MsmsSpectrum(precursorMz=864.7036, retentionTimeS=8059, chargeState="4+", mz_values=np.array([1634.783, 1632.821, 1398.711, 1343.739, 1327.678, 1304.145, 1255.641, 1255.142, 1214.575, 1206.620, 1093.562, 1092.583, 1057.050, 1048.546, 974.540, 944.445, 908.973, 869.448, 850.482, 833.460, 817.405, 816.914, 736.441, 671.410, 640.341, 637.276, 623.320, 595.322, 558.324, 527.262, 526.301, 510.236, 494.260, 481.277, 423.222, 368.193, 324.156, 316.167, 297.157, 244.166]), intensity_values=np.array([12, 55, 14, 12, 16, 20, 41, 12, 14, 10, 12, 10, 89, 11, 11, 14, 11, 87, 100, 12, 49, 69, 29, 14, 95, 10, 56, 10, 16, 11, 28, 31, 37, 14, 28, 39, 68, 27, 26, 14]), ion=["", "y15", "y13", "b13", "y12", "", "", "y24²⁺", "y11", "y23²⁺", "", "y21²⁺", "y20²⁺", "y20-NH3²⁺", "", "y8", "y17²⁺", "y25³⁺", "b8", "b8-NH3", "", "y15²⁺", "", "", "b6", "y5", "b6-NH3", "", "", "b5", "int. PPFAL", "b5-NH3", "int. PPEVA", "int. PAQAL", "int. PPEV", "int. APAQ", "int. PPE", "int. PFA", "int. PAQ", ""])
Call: NPPFALPLPPEVAPAQALPHALAQAGHLMAMER, high, 90%
Modified residues: none
Error: -4.4 ppm
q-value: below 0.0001
Taxon: Paracoccus denitrificans
Measured neutral mass: 3454.785 Da
Residues whose order the peaks leave open: N1-A5, P7-L8, E11-V12, P14-Q16, A17-L18, P19-H20, A23-A25, G26-L28, M29-R33

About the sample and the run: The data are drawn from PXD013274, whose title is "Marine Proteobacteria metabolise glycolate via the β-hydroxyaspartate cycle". The biological material was derived from Paracoccus denitrificans PD1222. The sample: strain: PD1222; material: cells; time: mid-exponential phase; extract: SDS lysate, tryptic peptides (SP3). The protease used was trypsin. MS instrument: Q Exactive.